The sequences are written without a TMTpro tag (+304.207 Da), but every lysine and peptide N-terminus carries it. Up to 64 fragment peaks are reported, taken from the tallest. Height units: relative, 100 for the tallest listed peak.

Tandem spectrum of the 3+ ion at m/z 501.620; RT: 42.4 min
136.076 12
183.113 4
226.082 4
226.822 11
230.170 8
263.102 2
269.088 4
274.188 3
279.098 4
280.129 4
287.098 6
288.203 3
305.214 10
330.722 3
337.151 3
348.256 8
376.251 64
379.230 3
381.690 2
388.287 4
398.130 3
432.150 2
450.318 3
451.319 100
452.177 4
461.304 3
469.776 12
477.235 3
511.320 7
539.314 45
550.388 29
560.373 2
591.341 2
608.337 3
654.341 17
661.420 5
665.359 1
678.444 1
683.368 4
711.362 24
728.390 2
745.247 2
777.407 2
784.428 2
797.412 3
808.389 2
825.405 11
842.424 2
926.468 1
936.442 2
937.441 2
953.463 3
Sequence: AYN[+0.9840]GNQVK
Estimated confidence: 0.99
PTMs: deamidation on N3
Elemental formula: C54[13C]14H109N13[15N]4O20
Calculated monoisotopic mass: 1501.8386 Da
Intensity explained: 77%
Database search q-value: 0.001
Stretches of unproven order: none
Ion assignments:
- 451.319: y1
- 550.388: y2
- 678.444: y3
- 376.251: b1
- 539.314: b2
- 654.341: b3
- 711.362: b4
- 825.405: b5
- 953.463: b6
- 661.420: y3-NH3
- 936.442: b6-NH3
- 348.256: a1
- 511.320: a2
- 683.368: a4
- 797.412: a5
- 279.098: internal YN[+0.9840]
- 287.098: internal N[+0.9840]GN
- 136.076: imm. Y
- 305.214: intact tag
- 937.441: b6-NH3 iso1

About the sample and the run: Proteins were cut into peptides with trypsin. The mass spectrometer used for acquisition was Orbitrap Fusion Lumos.